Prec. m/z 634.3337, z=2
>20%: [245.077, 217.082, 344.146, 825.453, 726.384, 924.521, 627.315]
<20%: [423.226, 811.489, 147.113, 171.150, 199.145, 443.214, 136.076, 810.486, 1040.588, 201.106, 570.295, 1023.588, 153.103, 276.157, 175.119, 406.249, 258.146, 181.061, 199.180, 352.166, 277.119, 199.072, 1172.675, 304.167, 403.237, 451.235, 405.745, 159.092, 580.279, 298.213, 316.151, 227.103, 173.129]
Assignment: DEVVVVGFFEK
Confidence: 0.99
Formula: C60H90N12O18; Mass error: +2.6 ppm; Intensity explained: 80%; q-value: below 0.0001; Residues whose order the peaks leave open: D1-E2
Explained peaks: 147.113: y1, 171.150: int. VV-CO, 199.145: int. VV, 217.082: a2, 245.077: b2, 258.146: y2-H2O, 276.157: y2, 277.119: int. FE, 298.213: int. VVV, 304.167: int. VGF, 316.151: a3, 344.146: b3, 352.166: int. GFF, 403.237: int. VVGF, 423.226: y3, 443.214: b4, 451.235: int. VGFF, 570.295: y4, 627.315: y5, 726.384: y6, 825.453: y7, 924.521: y8, 1023.588: y9

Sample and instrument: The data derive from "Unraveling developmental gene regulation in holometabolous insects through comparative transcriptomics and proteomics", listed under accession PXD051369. Sample organism: Bombyx mori. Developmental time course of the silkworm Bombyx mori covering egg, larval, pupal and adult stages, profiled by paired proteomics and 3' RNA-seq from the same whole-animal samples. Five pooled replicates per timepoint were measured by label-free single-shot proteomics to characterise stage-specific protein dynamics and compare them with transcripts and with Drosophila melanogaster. The enzyme used for digestion was trypsin. For these measurements the instrument was Orbitrap Exploris 480 and fragmentation was done by HCD.